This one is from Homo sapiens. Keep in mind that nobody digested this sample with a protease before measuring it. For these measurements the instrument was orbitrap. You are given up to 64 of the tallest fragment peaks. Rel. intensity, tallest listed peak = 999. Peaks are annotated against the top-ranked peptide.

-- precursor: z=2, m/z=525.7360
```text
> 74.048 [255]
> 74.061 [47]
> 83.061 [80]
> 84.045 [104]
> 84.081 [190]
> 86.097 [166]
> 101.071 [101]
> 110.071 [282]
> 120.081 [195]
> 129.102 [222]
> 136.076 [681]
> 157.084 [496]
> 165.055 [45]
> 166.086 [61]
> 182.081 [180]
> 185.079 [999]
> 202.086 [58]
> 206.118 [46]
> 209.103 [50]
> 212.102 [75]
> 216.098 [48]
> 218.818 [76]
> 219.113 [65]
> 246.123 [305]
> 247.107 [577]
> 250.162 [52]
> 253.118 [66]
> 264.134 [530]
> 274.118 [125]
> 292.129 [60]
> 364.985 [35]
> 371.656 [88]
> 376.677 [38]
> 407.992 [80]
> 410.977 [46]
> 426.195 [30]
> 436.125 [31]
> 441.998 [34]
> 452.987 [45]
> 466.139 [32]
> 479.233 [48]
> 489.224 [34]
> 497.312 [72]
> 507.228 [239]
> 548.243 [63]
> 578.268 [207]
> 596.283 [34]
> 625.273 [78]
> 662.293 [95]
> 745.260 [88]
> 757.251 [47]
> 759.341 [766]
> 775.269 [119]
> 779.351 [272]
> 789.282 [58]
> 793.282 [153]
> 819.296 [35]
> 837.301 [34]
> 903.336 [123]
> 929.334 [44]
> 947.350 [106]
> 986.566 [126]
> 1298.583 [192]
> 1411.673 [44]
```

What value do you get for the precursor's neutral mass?
Multiplying (m/z − 1.00728) by 2 gives a neutral mass of 1049.457 Da.

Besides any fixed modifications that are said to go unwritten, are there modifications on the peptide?
No.

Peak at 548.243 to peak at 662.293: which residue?
Subtraction gives 114.050, which matches the residue mass of asparagine (N) (114.043).

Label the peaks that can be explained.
[(182.081, "y1"), (253.118, "y2"), (548.243, "y5"), (662.293, "y6"), (759.341, "y7"), (292.129, "b2"), (274.118, "b2-H2O"), (426.195, "b8-H2O²⁺"), (101.071, "a1"), (264.134, "a2"), (507.228, "int. PNGTH"), (578.268, "int. PNGTHA"), (74.061, "T immonium"), (84.045, "Q-NH3 immonium"), (110.071, "H immonium"), (136.076, "Y immonium")]

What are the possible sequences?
{"QYPNGTHAY": 0.99}

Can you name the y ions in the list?
y1, y2, y5, y6 and y7.

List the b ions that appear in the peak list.
b2.